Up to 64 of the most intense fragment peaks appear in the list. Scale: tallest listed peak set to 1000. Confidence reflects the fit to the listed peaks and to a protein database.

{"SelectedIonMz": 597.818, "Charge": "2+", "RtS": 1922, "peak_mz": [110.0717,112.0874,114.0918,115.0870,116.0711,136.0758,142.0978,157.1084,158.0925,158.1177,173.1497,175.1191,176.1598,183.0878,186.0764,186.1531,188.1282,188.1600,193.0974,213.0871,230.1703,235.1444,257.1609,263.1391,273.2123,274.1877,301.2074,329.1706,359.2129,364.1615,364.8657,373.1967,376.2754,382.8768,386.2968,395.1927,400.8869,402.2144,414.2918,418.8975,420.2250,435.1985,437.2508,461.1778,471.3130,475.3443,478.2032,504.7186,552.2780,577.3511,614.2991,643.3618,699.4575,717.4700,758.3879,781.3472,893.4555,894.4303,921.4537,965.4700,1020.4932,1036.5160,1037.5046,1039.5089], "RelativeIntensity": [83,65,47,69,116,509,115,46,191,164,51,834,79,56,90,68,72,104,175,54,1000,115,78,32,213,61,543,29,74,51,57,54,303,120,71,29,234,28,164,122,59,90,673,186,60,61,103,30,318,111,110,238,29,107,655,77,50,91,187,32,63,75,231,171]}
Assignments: 112.0874 imm R-NH3, 136.0758 imm Y, 157.1084 y1-H2O, 158.0925 y1-NH3, 175.1191 y1, 230.1703 whole tag, 235.1444 internal YV-CO, 257.1609 y2-NH3, 263.1391 internal YV, 273.2123 a1, 274.1877 y2, 301.2074 b1, 386.2968 a2, 414.2918 b2, 420.2250 y3-NH3, 437.2508 y3, 471.3130 b3, 552.2780 y4, 643.3618 b5, 758.3879 b6, 781.3472 y7, 893.4555 a7, 894.4303 y8, 921.4537 b7
Sequences that fit:
1) [TMT6plex]-AIGGDDYVR | very strong
Modifications: a TMT 6/10/11-plex tag on the N-terminus
Bond coverage: 7 of 8
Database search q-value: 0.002
Protein match: Prenylcysteine oxidase 1 (Pcyox1, Q9CQF9)
Protein positions: 185-193
Organism: Mus musculus
Termini: one end was not made by the enzyme

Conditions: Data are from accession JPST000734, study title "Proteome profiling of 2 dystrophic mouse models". Organism(s): Mus musculus. Conditions of this sample: strain: C57BL/6 background; material: tibialis anterior muscle; health: mixed: healthy and Duchenne muscular dystrophy models; time: 16 weeks of age; multiplexed genotypes: wild type, mdx, mdx52 (3 mice each); fraction: IEF fraction 25. Digest: trypsin. The spectra come from Q Exactive, and fragmentation was by HCD.